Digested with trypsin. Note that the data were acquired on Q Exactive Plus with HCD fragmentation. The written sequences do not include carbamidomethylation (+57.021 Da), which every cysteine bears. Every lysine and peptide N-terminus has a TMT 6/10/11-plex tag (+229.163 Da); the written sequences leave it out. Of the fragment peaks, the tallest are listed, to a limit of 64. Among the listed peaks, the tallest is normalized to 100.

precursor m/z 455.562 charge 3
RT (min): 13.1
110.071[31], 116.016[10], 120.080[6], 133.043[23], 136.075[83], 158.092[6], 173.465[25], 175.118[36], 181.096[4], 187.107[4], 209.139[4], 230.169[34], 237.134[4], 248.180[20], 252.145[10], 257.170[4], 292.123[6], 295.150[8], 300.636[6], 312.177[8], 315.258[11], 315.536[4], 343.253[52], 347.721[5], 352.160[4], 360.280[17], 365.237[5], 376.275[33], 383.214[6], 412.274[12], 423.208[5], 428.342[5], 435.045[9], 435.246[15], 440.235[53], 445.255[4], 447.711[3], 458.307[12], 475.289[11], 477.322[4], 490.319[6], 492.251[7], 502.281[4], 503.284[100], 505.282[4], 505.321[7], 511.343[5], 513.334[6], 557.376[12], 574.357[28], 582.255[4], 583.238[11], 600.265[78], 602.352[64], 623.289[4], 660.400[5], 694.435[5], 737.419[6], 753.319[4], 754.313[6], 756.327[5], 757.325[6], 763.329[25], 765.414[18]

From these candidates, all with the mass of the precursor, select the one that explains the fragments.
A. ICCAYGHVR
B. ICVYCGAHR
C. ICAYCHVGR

Which one? B, ICVYCGAHR. b and y ions matched to peaks: 3 for A, 11 for B and 3 for C.

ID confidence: almost certain
Annotated peaks:
| m/z | ion |
|---|---|
| 175.118 | y1+ |
| 312.177 | y2+ |
| 383.214 | y3+ |
| 440.235 | y4+ |
| 600.265 | y5+ |
| 300.636 | y5++ |
| 763.329 | y6+ |
| 343.253 | b1+ |
| 503.284 | b2+ |
| 602.352 | b3+ |
| 765.414 | b4+ |
| 158.092 | y1-NH3+ |
| 295.150 | y2-NH3+ |
| 423.208 | y4-NH3+ |
| 583.238 | y5-NH3+ |
| 292.123 | y5-NH3++ |
| 315.258 | a1+ |
| 475.289 | a2+ |
| 574.357 | a3+ |
| 737.419 | a4+ |
| 110.071 | immonium H |
| 133.043 | immonium C(cam) |
| 136.075 | immonium Y |
| 230.169 | tag ion |